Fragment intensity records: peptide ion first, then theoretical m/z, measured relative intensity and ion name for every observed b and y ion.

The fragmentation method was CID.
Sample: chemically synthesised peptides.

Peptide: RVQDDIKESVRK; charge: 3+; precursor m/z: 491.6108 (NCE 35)
147.113	5 y1
250.135	1 b4²⁺
256.177	4 b2
303.214	9 y2
307.648	3 b5²⁺
309.682	24 y5²⁺
364.190	1 b6²⁺
373.730	165 y6²⁺
384.235	17 b3
402.282	13 y3
428.238	7 b7²⁺
430.272	999 y7²⁺
489.314	1 y4
492.759	1 b8²⁺
499.262	104 b4
536.275	4 b9²⁺
545.299	4 y9²⁺
585.809	2 b10²⁺
609.328	2 y10²⁺
614.289	903 b5
618.357	319 y5
658.862	11 y11²⁺
663.860	55 b11²⁺
727.373	196 b6
746.452	48 y6
855.468	22 b7
859.536	1 y7
984.511	1 b8
1089.590	1 y9
1170.611	1 b10

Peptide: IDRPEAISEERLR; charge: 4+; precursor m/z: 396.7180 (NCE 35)
144.605	1 y2²⁺
175.119	3 y1
193.113	1 b3²⁺
222.656	9 y3²⁺
229.118	7 b2
234.801	2 y5³⁺
263.812	2 y6³⁺
287.177	74 y4²⁺
288.203	24 y2
301.507	6 y7³⁺
306.161	7 b5²⁺
325.186	4 y8³⁺
341.680	12 b6²⁺
351.698	2 y5²⁺
368.200	4 y9³⁺
385.219	8 b3
432.890	3 b11³⁺
441.738	4 b8²⁺
444.304	2 y3
451.756	25 y7²⁺
452.585	181 y11³⁺
470.584	2 b12³⁺
487.275	18 y8²⁺
490.927	999 y12³⁺
506.259	6 b9²⁺
573.347	1 y4
600.323	7 y10²⁺
611.315	4 b5
648.831	3 b11²⁺
678.373	1 y11²⁺
682.352	12 b6
702.389	1 y5
789.421	1 y6
795.436	3 b7
882.468	1 b8

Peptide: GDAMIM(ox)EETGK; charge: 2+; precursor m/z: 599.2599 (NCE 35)
173.056	5 b2
204.134	71 y2
244.093	188 b3
282.137	53 y5²⁺
305.182	192 y3
375.133	206 b4
412.197	100 y7²⁺
434.225	115 y4
477.717	156 y8²⁺
488.217	375 b5
513.236	554 y9²⁺
563.267	229 y5
635.253	124 b6
710.303	999 y6
764.295	82 b7
823.387	910 y7
893.338	179 b8
954.427	203 y8
994.386	146 b9
1025.464	42 y9
1051.407	33 b10

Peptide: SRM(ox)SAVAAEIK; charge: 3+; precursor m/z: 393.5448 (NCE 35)
147.113	28 y1
195.123	6 y3²⁺
196.092	4 b3²⁺
230.642	25 y4²⁺
239.608	33 b4²⁺
244.140	30 b2
260.197	78 y2
266.160	633 y5²⁺
275.126	647 b5²⁺
315.695	648 y6²⁺
324.660	601 b6²⁺
351.213	244 y7²⁺
360.179	395 b7²⁺
391.176	11 b3
460.219	435 b9²⁺
460.277	435 y4
468.247	67 y9²⁺
478.208	81 b4
516.761	52 b10²⁺
531.314	999 y5
546.298	11 y10²⁺
549.245	302 b5
630.382	505 y6
648.313	158 b6
701.419	6 y7
719.350	14 b7
919.430	3 b9

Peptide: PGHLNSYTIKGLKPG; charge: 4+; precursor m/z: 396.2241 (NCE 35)
146.574	15 b3²⁺
151.097	4 y3²⁺
155.081	20 b2
173.092	291 y2
200.467	16 y6³⁺
203.116	17 b4²⁺
207.639	11 y4²⁺
236.150	46 y5²⁺
260.137	288 b5²⁺
292.140	400 b3
300.197	262 y6²⁺
301.187	131 y3
303.653	110 b6²⁺
326.199	29 y9³⁺
355.210	62 y10³⁺
356.739	108 y7²⁺
371.201	324 b10³⁺
385.185	322 b7²⁺
390.208	264 b11³⁺
405.224	164 b4
407.263	163 y8²⁺
414.271	69 y4
427.903	69 b12³⁺
430.919	99 y12³⁺
435.709	106 b8²⁺
470.602	235 b13³⁺
471.293	999 y5
476.605	89 y13³⁺
488.795	225 y9²⁺
492.251	52 b9²⁺
495.612	560 y14³⁺
519.267	77 b5
532.311	493 y10²⁺
589.332	236 y11²⁺
599.388	199 y6
606.299	207 b6
641.351	60 b12²⁺
645.874	81 y12²⁺
705.399	1 b13²⁺
712.472	17 y7
753.925	6 b14²⁺
769.363	34 b7
813.519	25 y8
870.410	140 b8
983.495	11 b9

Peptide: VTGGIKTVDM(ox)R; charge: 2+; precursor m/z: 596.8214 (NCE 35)
175.119	10 y1
201.123	8 b2
258.145	462 b3
315.166	18 b4
322.154	600 y2
329.200	28 b7²⁺
378.734	1 b8²⁺
383.200	18 y6²⁺
428.250	51 b5
436.248	6 b9²⁺
437.181	19 y3
439.742	6 y7²⁺
468.253	24 y8²⁺
496.763	108 y9²⁺
509.766	4 b10²⁺
536.250	39 y4
547.287	109 y10²⁺
556.345	88 b6
637.297	108 y5
657.393	23 b7
756.461	19 b8
765.392	124 y6
871.488	999 b9
878.476	11 y7
935.498	6 y8
992.519	32 y9
1018.524	10 b10

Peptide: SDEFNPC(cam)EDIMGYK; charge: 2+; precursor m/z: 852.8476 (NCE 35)
310.176	7 y2
332.109	46 b3
367.198	49 y3
428.199	6 y7²⁺
479.177	58 b4
498.238	64 y4
508.215	3 y8²⁺
556.741	65 y9²⁺
593.220	162 b5
611.322	21 y5
613.763	32 y10²⁺
687.297	27 y11²⁺
690.273	12 b6
726.349	61 y6
751.818	41 y12²⁺
809.332	12 y13²⁺
855.392	2 y7
979.346	26 b8
1015.422	34 y8
1094.373	33 b9
1112.475	999 y9
1207.457	34 b10
1226.518	236 y10
1338.498	50 b11
1373.586	41 y11
1395.519	10 b12
1502.629	1 y12
1558.583	44 b13

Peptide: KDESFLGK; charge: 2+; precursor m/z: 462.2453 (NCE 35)
147.113	165 y1
204.134	168 y2
244.129	179 b2
276.163	92 y5²⁺
304.140	309 b5²⁺
317.218	78 y3
373.172	75 b3
389.193	190 b7²⁺
398.198	106 y7²⁺
551.319	160 y5
607.272	70 b5
680.361	381 y6
720.356	133 b6
777.378	330 b7
795.388	999 y7

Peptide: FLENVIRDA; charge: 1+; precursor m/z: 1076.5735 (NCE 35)
361.183	45 y3
390.202	20 b3
474.267	69 y4
504.245	41 b4
573.336	62 y5
603.314	190 b5
687.378	999 y6
716.398	58 b6
816.421	63 y7
872.499	366 b7
929.505	56 y8
987.526	996 b8

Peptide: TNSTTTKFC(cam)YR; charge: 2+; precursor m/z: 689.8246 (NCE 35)
216.098	60 b2
303.130	42 b3
338.182	54 y2
387.192	20 y5²⁺
404.178	15 b4
437.716	13 y6²⁺
441.222	4 b8²⁺
488.239	77 y7²⁺
498.213	286 y3
505.225	22 b5
521.237	15 b9²⁺
538.763	180 y8²⁺
582.279	432 y9²⁺
606.273	21 b6
639.301	202 y10²⁺
645.281	999 y4
734.368	33 b7
773.376	328 y5
874.424	434 y6
881.436	72 b8
975.472	433 y7
1041.467	34 b9
1076.519	174 y8
1163.551	207 y9
1204.530	36 b10
1277.594	2 y10

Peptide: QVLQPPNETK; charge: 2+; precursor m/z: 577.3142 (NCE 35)
228.134	41 b2
248.160	26 y2
294.653	1 y5²⁺
341.218	87 b3
343.179	5 y6²⁺
377.203	4 y3
407.209	12 y7²⁺
463.751	14 y8²⁺
469.277	161 b4
491.246	4 y4
513.285	6 y9²⁺
566.330	5 b5
588.299	15 y5
663.382	1 b6
685.352	999 y6
777.425	2 b7
813.410	67 y7
906.468	28 b8
926.494	156 y8
1007.516	6 b9
1025.563	3 y9